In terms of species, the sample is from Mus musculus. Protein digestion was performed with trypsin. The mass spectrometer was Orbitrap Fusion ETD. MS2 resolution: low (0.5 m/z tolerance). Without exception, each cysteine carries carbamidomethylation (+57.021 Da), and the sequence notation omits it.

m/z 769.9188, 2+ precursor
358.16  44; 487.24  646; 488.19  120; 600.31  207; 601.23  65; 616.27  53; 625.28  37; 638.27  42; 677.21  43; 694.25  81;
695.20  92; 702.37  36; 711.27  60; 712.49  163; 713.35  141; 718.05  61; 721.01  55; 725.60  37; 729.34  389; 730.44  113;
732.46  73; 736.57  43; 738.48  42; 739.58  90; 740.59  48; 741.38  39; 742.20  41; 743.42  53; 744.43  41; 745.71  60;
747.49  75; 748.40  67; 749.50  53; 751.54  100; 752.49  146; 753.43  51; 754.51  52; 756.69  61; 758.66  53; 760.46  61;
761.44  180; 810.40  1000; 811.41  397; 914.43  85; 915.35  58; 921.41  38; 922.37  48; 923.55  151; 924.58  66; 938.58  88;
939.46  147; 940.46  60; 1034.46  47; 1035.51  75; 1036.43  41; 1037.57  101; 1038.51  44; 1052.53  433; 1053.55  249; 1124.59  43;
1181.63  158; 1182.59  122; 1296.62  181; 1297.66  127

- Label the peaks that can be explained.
  y(4) = 487.24 | y(5) = 600.31 | y(7) = 810.40 | y(8) = 923.55 | y(9) = 1037.57 | y(10) = 1124.59 | y(11) = 1181.63 | y(12) = 1296.62 | b(3) = 358.16 | b(6) = 616.27 | b(7) = 729.34 | b(9) = 939.46 | b(10) = 1052.53 | b(7)-H2O = 711.27 | b(9)-H2O = 921.41 | b(9)-NH3 = 922.37 | b(10)-H2O = 1034.46 | b(10)-NH3 = 1035.51 | y(4) isotope = 488.19 | y(5) isotope = 601.23 | b(7) isotope = 730.44 | y(7) isotope = 811.41 | y(8) isotope = 924.58 | b(9) isotope = 940.46 | b(10)-NH3 isotope = 1036.43 | y(9) isotope = 1038.51 | b(10) isotope = 1053.55 | y(11) isotope = 1182.59 | y(12) isotope = 1297.66

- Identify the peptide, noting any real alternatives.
  * NKDGSNLPILPSQR: 99%

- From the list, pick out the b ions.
  b3, b6, b7, b9 and b10.

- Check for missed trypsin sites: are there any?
  Total missed: 1 (after K2).

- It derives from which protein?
  Myoferlin (Myof, Q69ZN7), residues 1260 to 1273.

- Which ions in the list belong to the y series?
  y4, y5, y7, y8, y9, y10, y11 and y12.